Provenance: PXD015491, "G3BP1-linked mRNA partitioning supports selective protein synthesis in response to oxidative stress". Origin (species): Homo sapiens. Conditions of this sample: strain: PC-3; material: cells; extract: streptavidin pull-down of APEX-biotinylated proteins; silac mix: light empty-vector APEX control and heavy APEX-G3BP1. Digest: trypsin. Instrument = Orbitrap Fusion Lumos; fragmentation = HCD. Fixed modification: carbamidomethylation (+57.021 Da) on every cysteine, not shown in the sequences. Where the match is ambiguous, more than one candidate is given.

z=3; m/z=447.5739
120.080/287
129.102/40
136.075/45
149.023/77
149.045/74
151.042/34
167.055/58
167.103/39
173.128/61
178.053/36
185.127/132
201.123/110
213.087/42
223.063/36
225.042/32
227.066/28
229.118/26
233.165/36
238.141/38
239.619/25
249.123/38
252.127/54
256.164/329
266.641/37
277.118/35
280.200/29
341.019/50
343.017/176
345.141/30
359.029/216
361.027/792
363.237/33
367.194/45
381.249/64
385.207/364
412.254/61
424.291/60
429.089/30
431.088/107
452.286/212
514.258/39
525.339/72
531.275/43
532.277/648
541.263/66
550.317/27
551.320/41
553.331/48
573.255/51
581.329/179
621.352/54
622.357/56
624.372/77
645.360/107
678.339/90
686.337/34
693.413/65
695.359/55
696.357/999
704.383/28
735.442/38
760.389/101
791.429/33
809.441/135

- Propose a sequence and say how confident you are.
  #1 R[Label:13C(6)15N(4)]LTAEDLFEAR[Label:13C(6)15N(4)], probability 99%

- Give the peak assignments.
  {"120.080": "immonium F", "185.127": "y1", "201.123": "internal DL-CO", "229.118": "internal DL", "249.123": "internal FE-CO", "256.164": "y2", "266.641": "y4^2", "277.118": "internal FE", "280.200": "b2", "363.237": "b3-H2O", "367.194": "y3-H2O", "381.249": "b3", "385.207": "y3", "424.291": "a4", "452.286": "b4", "532.277": "y4", "553.331": "a5", "581.329": "b5", "645.360": "y5", "678.339": "b6-H2O", "696.357": "b6", "760.389": "y6", "791.429": "b7-H2O", "809.441": "b7"}